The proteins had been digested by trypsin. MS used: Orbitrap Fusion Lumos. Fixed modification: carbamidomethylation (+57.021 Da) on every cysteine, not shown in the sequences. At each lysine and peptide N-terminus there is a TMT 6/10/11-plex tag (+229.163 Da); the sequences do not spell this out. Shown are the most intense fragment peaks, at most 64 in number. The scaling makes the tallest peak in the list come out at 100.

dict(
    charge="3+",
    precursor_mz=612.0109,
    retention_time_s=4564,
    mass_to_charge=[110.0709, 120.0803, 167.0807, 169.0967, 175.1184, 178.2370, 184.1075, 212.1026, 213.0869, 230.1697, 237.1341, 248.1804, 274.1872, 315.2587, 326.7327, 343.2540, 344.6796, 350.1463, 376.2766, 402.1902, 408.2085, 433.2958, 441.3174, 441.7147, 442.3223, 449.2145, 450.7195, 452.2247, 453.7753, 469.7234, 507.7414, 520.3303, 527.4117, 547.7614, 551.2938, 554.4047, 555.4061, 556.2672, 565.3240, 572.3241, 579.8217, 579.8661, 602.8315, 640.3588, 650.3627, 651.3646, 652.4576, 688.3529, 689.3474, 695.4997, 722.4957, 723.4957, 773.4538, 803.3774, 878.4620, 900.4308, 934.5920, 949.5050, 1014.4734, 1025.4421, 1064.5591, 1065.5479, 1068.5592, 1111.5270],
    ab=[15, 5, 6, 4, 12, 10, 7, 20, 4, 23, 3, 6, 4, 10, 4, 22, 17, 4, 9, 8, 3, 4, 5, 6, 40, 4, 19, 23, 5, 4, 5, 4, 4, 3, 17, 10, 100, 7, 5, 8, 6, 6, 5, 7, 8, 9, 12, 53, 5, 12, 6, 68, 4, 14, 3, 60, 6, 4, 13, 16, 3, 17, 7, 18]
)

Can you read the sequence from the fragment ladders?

Precursor m/z = 612.0109, charge = 3+, neutral mass = 1833.011 Da.

y ladder, starting at 19.018 for water plus a proton, read from the C-terminus:
y1 175.1184: +156.1006 = R
y(n) 452.2247: +277.1063 = a gap that could be N + Y
y(n) 551.2938: +99.0691 = V
y(n) 688.3529: +137.0591 = H
y(n) 803.3774: +115.0245 = D
y(n) 900.4308: +97.0534 = P
y(n) 1014.4734: +114.0426 = N
y(n) 1111.5270: +97.0536 = P
Last y ion to MH+: 722.49 = an unassigned stretch

b series, reading in from the N-terminus, initial value a proton (1.007):
b1 343.2540: +342.2467 = L/I with the terminal +229.16
b2 442.3223: +99.0683 = V
b3 555.4061: +113.0838 = L/I
b4 652.4576: +97.0515 = P
b5 723.4957: +71.0381 = A
b7 934.5920: +211.0963 = a gap that could be N + P

These steps get as far as LVLPAPNPDHV[gap 277.1063]R, leaving the gaps open. I and L are not distinguished.

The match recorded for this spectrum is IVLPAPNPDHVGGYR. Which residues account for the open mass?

GGY weighs 277.106, for the gap of 277.1063.
Peptide mass: 1833.010 Da (calculated).

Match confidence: high
Assigned peaks: 555.4061 [b3+]; 723.4957 [b5+]; 900.4308 [y8+]; 688.3529 [y6+]; 442.3223 [b2+]; 452.2247 [y4+]; 230.1697 [whole tag]; 343.2540 [b1+]; 212.1026 [PN internal]; 450.7195 [y8++]; 1111.5270 [y10+]; 551.2938 [y5+]; 344.6796 [y6++]; 110.0709 [imm(H)]; 803.3774 [y7+]; 1014.4734 [y9+]; 695.4997 [a5+]; 175.1184 [y1+]; 652.4576 [b4+]; 315.2587 [a1+]; 402.1902 [y7++]; 556.2672 [y10++]; 184.1075 [PN-CO internal]; 934.5920 [b7+]; 441.7147 [y8-H2O++]; 507.7414 [y9++]; 213.0869 [PD internal]; 527.4117 [a3+]; 449.2145 [PDHV internal]; 169.0967 [PA internal]; 350.1463 [PDH internal]; 237.1341 [HV internal]